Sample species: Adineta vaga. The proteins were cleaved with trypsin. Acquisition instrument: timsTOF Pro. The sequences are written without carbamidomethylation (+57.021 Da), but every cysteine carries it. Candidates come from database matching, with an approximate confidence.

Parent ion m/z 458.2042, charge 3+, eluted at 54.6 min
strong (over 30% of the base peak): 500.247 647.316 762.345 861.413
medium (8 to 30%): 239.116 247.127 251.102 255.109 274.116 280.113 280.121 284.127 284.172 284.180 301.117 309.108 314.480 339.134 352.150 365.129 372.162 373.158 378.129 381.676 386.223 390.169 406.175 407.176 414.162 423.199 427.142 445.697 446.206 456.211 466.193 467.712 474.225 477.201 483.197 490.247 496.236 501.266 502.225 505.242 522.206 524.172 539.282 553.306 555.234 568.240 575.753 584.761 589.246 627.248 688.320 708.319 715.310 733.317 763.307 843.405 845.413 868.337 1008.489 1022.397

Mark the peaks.
284.172 is y2 +HK; 500.247 is y4 +DT; 647.316 is y5 +F; 762.345 is y6 +D; 381.676 is y6^2; 861.413 is y7 +V; 1008.489 is y8 +F; 584.761 is y9^2 +C; 365.129 is b3 +GFC; 373.158 is y6-NH3^2; 843.405 is y7-H2O; 496.236 is y8-NH3^2; 575.753 is y9-H2O^2; 378.129 is int. DFD; 407.176 is int. CFV; 477.201 is int. VDFD; 522.206 is int. CFVD

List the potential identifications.
GFCFVDFDTHK 99%